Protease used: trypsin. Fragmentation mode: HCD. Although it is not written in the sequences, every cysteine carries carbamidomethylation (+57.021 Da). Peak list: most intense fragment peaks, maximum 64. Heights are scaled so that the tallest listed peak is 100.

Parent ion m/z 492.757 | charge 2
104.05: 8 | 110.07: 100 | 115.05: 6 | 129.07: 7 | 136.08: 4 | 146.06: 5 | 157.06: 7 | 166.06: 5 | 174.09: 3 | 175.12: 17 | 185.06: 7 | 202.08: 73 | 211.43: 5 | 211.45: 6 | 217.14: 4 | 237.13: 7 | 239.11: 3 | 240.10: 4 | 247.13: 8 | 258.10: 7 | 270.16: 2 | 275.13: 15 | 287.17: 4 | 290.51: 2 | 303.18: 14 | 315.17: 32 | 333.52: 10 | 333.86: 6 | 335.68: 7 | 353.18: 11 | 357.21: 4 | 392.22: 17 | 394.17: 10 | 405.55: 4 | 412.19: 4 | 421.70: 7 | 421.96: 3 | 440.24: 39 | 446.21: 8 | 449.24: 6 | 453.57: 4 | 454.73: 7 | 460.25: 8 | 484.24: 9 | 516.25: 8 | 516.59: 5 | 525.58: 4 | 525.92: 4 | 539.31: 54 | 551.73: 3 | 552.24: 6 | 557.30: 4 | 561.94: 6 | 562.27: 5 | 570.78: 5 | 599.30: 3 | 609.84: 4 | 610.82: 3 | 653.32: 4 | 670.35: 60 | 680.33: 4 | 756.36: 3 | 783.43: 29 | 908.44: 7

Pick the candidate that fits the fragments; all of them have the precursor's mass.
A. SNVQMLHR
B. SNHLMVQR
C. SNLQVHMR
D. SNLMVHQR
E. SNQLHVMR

Pick D, SNLMVHQR.

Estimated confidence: 99%
Annotated peaks: 104.05 = M immonium, 110.07 = H immonium, 174.09 = a2, 175.12 = y1, 185.06 = b2-NH3, 202.08 = b2, 237.13 = internal VH, 270.16 = y4++, 287.17 = a3, 303.18 = y2, 315.17 = b3, 335.68 = y5++, 392.22 = y6++, 440.24 = y3, 446.21 = b4, 449.24 = y7++, 484.24 = prec-NH3++, 539.31 = y4, 653.32 = y5-NH3, 670.35 = y5, 783.43 = y6